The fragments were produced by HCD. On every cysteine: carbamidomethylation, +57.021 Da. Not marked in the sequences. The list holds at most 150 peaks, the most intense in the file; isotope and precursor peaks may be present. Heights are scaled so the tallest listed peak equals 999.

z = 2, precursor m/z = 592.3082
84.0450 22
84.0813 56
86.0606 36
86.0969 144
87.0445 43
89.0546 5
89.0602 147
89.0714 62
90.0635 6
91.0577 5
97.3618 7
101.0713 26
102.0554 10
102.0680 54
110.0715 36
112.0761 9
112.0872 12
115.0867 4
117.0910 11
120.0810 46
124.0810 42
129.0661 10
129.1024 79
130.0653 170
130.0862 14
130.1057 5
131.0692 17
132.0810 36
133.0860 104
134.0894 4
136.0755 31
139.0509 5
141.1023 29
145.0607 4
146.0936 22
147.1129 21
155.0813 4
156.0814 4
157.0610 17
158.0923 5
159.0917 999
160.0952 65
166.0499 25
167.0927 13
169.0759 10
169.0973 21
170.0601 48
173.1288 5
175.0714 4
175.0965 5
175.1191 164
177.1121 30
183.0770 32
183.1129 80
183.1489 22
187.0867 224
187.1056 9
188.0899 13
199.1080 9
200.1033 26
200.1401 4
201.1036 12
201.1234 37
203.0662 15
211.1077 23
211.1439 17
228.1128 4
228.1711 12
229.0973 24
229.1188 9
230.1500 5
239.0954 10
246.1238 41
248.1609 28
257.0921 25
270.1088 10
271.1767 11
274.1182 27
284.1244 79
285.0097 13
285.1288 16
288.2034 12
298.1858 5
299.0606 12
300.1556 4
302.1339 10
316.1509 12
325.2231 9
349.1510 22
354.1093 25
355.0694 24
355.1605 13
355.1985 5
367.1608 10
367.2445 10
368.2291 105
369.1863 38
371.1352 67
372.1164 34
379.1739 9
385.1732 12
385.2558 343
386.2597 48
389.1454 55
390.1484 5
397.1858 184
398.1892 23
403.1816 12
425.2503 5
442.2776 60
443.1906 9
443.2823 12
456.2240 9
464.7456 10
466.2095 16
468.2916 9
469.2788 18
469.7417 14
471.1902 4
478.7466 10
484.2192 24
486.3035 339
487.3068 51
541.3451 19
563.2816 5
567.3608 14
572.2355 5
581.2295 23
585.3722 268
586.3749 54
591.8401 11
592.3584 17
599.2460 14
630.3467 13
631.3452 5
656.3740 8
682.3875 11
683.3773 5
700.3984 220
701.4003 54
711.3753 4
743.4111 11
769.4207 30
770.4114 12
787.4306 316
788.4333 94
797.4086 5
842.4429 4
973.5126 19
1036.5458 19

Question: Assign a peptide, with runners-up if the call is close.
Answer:
1) (pyro)-QVWSDVTPLR (prob. 99%)

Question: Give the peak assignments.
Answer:
ion	m/z
a1	84.05
Imm-L/I	86.10
Imm-Q	101.07
Imm-R-17	112.09
y1-17	158.09
Imm-W	159.09
Imm-W iso1	160.10
int. VT-28	173.13
int. SD-28	175.07
y1	175.12
a2	183.11
int. PL-28	183.15
int. TP	199.11
int. VT	201.12
int. SD	203.07
b2	211.11
int. PL	211.14
int. WS-28	246.12
y2-17	271.18
int. WS	274.12
int. SDV-18	284.12
int. SDV-18 iso1	285.13
y2	288.20
int. SDV	302.13
int. DVT	316.15
y3-18	367.24
y3-17	368.23
int. WSD-18	371.14
b3-18	379.17
y3	385.26
y3 iso1	386.26
int. WSD	389.15
int. WSD iso1	390.15
b3	397.19
b3 iso1	398.19
int. SDVT	403.18
a4	456.22
b4-18	466.21
y4-18	468.29
y4-17	469.28
y8-17^2	478.75
b4	484.22
y4	486.30
y4 iso1	487.31
y5-18	567.36
b5-18	581.23
y5	585.37
y5 iso1	586.37
b5	599.25
y6-18	682.39
y6-17	683.38
y6	700.40
y6 iso1	701.40
y7-18	769.42
y7-17	770.41
y7	787.43
y7 iso1	788.43
y8	973.51

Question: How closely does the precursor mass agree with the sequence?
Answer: From the calculated m/z, 592.3089, an error of -1.2 ppm follows.

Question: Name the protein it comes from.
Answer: 72 kDa type IV collagenase (MMP2, P08253), residues 149 to 158.

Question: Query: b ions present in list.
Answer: b2, b3, b4 and b5.

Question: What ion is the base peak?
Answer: The ion observed at m/z 159.0917 is Imm-W. It represents the immonium ion of tryptophan.